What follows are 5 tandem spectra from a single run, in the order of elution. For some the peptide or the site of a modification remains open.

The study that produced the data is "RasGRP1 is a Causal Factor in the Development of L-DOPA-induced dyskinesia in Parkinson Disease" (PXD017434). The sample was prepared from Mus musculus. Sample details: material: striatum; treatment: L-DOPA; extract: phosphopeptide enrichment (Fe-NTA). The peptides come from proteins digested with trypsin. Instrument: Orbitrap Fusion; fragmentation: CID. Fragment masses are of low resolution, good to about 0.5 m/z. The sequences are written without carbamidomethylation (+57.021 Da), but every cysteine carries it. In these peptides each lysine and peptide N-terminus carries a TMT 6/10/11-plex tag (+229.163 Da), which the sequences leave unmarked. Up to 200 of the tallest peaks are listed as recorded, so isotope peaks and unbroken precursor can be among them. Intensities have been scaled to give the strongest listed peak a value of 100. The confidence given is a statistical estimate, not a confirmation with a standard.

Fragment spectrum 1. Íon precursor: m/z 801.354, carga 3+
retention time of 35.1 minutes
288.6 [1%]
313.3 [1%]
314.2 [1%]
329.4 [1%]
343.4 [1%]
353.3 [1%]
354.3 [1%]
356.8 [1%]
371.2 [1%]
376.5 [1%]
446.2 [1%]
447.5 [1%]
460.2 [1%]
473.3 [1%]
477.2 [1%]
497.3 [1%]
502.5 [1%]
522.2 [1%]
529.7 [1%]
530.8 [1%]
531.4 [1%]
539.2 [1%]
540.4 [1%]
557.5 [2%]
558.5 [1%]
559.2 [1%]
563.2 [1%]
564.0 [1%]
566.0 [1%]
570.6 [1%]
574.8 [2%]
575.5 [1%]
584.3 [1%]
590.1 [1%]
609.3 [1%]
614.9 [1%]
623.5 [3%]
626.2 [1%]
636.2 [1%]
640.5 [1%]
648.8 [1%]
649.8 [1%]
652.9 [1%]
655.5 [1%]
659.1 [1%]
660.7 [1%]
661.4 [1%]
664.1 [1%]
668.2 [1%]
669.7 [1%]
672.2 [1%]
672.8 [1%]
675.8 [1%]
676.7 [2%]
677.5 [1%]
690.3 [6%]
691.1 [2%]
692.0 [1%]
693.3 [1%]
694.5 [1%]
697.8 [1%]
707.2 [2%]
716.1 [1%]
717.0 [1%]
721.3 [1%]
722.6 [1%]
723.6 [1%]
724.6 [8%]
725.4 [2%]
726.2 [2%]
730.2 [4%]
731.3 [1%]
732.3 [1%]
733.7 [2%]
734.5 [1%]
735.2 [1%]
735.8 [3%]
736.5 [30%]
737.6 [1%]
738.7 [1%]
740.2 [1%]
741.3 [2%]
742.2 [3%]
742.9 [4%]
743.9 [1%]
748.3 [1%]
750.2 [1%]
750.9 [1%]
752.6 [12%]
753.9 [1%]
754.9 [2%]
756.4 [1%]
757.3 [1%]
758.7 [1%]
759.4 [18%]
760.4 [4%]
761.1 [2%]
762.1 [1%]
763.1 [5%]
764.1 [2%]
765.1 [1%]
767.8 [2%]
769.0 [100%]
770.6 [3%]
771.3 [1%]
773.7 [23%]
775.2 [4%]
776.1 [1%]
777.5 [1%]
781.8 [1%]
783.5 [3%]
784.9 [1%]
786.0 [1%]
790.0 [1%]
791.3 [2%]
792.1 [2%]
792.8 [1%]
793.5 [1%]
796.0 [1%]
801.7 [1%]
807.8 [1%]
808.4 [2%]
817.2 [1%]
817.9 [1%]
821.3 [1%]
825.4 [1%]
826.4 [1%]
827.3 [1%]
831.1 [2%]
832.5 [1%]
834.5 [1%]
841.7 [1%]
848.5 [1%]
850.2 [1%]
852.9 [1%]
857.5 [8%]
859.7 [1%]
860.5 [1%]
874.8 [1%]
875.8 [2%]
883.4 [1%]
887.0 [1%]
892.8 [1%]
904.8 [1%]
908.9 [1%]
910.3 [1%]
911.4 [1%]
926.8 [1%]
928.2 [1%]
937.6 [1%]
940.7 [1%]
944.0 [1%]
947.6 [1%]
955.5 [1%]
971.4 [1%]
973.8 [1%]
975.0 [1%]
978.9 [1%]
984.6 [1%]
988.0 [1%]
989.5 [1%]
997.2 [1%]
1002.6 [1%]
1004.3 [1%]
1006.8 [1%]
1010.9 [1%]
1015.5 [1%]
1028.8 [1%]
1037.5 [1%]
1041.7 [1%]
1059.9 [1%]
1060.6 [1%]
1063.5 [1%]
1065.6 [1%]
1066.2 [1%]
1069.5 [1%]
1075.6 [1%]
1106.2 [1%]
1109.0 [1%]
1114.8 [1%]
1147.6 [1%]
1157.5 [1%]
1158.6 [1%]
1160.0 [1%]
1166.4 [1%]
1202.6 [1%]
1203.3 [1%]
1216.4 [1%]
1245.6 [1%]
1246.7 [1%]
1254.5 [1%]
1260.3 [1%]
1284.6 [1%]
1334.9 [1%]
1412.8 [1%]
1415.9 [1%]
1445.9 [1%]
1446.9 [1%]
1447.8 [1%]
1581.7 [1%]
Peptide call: GSNSDS(ph)PPGHPAPAPS(ph)PERR, 85%
Fragment ions:
parent-H3PO4(3+): 769.0
y14(2+): 773.7
b6-H3PO4: 759.4
b6: 857.5
b5: 690.3
b6-H3PO4 13C: 760.4

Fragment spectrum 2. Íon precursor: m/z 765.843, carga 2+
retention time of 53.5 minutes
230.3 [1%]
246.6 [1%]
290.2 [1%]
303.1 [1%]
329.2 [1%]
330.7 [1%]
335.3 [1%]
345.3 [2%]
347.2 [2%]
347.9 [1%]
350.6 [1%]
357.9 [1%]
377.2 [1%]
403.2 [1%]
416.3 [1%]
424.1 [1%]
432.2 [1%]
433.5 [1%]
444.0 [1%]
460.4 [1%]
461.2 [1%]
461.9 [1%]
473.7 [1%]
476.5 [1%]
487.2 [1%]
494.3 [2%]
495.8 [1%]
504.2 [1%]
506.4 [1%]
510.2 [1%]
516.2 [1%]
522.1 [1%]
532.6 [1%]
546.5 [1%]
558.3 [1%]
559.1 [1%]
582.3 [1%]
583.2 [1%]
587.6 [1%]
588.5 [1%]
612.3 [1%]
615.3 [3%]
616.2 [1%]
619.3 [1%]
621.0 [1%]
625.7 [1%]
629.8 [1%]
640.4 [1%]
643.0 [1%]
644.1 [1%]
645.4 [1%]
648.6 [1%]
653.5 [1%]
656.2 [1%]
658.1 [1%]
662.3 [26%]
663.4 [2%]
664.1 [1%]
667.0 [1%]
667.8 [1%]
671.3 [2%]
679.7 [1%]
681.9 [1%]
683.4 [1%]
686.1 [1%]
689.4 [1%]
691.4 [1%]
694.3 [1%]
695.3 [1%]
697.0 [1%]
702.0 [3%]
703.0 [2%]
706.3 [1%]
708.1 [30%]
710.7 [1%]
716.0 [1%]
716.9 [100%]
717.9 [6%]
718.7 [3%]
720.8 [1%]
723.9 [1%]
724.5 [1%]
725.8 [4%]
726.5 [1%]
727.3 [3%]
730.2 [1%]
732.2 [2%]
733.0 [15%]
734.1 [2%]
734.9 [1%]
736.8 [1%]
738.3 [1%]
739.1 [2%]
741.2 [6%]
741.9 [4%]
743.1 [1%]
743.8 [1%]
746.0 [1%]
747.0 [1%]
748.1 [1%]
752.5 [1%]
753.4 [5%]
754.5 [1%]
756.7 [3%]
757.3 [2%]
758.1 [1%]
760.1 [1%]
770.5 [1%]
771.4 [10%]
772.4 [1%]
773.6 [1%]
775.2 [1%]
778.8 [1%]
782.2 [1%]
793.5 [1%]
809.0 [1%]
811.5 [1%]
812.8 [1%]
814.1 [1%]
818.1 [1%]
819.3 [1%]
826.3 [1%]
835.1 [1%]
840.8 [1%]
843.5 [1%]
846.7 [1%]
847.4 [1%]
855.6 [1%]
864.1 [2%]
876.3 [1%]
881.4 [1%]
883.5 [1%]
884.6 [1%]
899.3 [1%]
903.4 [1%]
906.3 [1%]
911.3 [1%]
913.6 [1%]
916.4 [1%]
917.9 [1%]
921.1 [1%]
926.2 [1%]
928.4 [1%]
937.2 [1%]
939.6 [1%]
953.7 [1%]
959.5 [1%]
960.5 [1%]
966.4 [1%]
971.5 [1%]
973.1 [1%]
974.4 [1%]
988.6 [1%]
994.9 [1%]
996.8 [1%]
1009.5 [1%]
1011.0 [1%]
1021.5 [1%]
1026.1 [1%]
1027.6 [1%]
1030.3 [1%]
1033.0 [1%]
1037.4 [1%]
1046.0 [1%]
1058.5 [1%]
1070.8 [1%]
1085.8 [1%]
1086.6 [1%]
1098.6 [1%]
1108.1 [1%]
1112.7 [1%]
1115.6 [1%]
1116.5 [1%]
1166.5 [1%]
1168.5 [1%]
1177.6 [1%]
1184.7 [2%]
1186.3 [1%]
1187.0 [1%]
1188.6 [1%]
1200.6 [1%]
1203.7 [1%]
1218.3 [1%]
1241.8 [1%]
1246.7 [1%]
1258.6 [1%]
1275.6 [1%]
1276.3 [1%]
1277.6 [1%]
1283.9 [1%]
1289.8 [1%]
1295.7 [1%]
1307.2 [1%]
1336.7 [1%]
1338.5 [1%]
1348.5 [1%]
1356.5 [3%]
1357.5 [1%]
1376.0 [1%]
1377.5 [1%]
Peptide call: DAAQSS(ph)PAFGDR, 90%; DAAQS(ph)SPAFGDR, 10%
Fragment ions, assuming the first:
parent-H3PO4(2+): 716.9
y6: 662.3
b6-H3PO4: 771.4
b11: 1356.5
parent-H2O(2+): 756.7
b4: 615.3
y4: 494.3
b9: 1184.7
b1: 345.3
y6 13C: 663.4
b6-H3PO4 13C: 772.4
b11 13C: 1357.5
b4 13C: 616.2

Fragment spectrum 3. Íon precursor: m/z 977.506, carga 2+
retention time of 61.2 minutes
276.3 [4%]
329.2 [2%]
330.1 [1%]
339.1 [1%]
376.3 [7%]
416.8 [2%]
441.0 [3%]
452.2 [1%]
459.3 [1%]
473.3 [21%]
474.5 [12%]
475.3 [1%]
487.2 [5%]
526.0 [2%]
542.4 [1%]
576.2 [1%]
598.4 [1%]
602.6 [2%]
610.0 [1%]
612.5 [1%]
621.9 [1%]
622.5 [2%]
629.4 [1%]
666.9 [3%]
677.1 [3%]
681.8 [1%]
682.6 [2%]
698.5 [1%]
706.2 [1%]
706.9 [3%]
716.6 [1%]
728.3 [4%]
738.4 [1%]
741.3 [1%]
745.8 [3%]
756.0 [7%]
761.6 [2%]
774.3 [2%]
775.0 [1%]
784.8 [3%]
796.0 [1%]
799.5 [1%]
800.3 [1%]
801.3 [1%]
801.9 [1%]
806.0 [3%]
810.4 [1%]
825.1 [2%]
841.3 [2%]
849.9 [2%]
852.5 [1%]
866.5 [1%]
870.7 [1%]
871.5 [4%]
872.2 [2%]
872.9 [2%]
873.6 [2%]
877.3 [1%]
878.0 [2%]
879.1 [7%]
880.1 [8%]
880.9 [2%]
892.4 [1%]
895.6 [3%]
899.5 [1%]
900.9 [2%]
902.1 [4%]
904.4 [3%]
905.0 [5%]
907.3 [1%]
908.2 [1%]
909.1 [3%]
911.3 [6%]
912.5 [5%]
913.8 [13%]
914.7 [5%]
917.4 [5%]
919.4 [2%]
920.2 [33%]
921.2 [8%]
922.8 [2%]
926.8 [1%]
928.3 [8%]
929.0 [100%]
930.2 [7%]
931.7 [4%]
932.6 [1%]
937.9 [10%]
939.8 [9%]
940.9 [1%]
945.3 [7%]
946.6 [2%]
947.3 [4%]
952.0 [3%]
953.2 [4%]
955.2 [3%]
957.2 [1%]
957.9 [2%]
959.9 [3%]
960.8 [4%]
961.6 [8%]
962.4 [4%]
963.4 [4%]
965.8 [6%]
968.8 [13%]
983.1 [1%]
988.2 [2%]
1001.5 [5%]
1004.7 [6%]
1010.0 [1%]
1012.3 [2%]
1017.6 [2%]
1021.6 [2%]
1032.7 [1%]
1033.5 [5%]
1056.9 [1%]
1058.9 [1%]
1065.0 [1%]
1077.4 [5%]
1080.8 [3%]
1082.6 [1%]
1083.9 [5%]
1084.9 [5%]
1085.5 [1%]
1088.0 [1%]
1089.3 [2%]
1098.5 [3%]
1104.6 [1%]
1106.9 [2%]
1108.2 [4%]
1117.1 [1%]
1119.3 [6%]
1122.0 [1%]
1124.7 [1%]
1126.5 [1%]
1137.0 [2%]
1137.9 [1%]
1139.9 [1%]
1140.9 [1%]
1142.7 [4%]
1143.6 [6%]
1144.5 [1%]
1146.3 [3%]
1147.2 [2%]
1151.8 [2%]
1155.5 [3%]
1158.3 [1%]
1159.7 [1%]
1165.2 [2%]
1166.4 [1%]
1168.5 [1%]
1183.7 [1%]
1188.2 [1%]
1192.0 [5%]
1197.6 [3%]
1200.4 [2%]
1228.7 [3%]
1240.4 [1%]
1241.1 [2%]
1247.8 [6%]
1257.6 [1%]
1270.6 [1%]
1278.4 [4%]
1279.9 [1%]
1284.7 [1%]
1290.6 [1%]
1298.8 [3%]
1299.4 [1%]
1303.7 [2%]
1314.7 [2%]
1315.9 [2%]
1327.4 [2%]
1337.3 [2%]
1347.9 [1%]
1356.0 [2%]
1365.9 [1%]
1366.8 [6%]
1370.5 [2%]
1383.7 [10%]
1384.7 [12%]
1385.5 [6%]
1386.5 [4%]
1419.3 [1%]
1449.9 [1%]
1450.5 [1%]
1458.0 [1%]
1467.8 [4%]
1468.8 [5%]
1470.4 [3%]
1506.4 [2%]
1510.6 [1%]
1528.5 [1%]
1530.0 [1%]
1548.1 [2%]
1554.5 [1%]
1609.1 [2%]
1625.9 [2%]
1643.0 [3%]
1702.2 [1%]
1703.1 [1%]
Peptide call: VASPSQGQVGSSS(ph)PK, 85%
Fragment ions:
y2: 473.3
parent-H2O(2+): 968.8
b13-H3PO4: 1383.7
y1: 376.3
b3: 487.2
y12 13C: 1468.8
y6: 871.5
y12: 1467.8
y9: 1155.5
y8: 1098.5
b1: 329.2
y11: 1370.5
b12: 1314.7

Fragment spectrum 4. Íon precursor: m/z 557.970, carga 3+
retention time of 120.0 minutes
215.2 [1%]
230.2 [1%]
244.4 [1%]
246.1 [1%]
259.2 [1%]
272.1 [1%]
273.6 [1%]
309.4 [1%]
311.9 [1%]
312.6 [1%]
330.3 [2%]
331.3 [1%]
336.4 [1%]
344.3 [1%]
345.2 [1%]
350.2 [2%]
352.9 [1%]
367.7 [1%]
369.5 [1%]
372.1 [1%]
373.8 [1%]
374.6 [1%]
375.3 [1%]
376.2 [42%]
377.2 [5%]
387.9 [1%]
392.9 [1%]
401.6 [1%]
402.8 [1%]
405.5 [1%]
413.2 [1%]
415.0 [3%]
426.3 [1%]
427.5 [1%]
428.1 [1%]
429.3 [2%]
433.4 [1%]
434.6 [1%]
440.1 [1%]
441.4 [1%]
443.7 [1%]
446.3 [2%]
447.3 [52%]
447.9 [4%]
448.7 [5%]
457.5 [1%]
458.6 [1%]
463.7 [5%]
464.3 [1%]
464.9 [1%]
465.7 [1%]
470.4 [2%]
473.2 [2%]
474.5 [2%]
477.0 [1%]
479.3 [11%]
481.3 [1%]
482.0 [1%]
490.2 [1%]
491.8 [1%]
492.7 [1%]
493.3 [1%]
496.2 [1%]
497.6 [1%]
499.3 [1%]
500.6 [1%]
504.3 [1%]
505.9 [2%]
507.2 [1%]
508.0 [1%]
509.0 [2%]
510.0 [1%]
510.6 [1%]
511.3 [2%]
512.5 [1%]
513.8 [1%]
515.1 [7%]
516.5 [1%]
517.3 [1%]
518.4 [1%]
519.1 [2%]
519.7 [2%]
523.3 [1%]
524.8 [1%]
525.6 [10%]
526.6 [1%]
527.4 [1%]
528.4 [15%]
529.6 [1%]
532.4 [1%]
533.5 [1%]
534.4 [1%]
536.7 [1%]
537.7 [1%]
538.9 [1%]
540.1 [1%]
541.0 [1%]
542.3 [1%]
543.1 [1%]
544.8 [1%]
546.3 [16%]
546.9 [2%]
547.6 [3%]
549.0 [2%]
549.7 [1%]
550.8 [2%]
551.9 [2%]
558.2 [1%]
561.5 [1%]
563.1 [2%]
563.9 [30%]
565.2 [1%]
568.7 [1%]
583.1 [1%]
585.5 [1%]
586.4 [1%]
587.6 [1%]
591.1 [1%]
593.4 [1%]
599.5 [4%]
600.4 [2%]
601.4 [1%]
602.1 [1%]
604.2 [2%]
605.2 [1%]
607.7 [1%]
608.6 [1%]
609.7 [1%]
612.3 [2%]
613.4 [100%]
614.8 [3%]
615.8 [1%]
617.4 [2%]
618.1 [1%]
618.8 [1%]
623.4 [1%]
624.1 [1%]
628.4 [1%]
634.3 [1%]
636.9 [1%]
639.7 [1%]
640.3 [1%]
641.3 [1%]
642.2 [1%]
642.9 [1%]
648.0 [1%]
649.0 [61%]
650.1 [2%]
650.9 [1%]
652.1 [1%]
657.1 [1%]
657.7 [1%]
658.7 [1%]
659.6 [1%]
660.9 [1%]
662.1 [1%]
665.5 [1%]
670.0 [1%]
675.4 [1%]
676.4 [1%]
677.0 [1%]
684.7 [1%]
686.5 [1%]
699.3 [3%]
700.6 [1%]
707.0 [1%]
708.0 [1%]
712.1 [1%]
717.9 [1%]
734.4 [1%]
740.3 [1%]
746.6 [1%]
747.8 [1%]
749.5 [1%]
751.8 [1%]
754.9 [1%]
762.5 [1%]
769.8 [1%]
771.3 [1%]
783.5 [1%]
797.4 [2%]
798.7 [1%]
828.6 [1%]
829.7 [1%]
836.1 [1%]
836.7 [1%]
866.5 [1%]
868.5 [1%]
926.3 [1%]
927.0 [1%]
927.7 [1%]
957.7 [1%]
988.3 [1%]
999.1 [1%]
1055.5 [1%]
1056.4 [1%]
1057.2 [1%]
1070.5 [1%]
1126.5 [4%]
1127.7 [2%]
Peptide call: STVS(ph)IEEAVAK, 45%; S(ph)TVSIEEAVAK, 30%; ST(ph)VSIEEAVAK, 20%
Fragment ions, assuming the first:
b9(2+): 613.4
b10(2+): 649.0
y2: 447.3
y1: 376.2
b8(2+): 563.9
y3: 546.3
b7(2+) or y3-H2O: 528.4
b7-H3PO4(2+): 479.3
parent-H3PO4(3+): 525.6
b6(2+): 463.7
y1 13C: 377.2
y4-H2O: 599.5
b8: 1126.5
b5-H3PO4: 699.3
b9-H2O(2+): 604.2
y4: 617.4
b5: 797.4
y4-H2O 13C: 600.4

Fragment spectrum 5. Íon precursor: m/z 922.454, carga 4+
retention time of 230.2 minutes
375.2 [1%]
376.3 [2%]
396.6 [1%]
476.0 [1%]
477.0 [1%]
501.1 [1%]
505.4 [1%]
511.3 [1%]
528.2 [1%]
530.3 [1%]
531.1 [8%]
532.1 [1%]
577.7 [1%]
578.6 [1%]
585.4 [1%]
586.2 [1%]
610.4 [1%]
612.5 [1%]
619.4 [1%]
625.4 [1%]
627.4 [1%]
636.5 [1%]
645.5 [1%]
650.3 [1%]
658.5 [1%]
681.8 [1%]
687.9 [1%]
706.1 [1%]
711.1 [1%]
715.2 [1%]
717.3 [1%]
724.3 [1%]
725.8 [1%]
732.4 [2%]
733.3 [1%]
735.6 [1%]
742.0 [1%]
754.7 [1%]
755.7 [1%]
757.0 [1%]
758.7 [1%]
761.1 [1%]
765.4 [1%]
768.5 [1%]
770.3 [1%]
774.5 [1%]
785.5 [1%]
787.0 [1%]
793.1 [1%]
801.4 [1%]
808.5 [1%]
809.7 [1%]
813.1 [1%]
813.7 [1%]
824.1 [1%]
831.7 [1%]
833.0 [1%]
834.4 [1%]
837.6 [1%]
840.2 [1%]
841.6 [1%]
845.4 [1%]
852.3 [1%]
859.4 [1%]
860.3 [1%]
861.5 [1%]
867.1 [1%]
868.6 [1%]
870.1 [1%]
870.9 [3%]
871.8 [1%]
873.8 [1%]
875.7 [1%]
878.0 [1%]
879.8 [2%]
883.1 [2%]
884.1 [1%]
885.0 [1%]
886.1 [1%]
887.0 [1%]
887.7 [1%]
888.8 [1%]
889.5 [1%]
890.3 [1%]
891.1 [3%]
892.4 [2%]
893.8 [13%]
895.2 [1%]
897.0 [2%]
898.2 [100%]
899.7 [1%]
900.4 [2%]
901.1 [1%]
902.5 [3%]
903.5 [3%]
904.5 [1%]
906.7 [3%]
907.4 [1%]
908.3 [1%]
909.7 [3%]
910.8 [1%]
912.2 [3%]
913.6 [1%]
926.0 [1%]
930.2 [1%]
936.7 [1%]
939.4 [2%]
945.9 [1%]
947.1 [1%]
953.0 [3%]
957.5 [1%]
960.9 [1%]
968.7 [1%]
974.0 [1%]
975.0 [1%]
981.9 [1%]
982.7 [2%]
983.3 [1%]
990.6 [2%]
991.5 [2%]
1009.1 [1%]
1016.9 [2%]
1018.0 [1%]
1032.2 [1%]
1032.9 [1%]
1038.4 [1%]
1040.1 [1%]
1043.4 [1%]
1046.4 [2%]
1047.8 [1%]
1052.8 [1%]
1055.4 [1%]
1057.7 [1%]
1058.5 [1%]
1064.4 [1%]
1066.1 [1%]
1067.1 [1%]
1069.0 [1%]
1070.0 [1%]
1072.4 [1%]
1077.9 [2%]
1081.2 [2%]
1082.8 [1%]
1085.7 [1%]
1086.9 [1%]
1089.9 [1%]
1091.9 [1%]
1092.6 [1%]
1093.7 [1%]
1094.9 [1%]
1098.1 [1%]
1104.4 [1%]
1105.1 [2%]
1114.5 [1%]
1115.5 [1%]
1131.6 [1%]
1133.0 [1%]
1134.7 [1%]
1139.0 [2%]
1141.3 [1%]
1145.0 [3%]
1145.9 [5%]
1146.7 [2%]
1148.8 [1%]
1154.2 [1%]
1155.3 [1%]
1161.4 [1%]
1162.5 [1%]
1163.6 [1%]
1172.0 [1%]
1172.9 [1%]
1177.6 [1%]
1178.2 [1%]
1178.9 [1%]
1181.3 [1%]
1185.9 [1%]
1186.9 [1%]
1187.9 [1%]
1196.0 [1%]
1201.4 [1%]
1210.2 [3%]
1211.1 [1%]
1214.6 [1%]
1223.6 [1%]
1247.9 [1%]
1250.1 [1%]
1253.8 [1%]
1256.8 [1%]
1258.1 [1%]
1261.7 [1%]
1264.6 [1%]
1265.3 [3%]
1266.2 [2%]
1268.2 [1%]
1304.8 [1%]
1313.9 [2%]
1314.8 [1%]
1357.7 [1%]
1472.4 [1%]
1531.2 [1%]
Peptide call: MPSLPQDGVIQGSS(ph)PVDLGTELPYQCTMK, 70%; MPSLPQDGVIQGS(ph)SPVDLGTELPYQCTMK, 20%
Fragment ions, assuming the first:
parent-H3PO4(4+): 898.2
b15-H2O(2+) or b15-NH3(2+): 893.8
b15(2+): 902.5
b20(2+): 1145.0
y15(2+): 991.5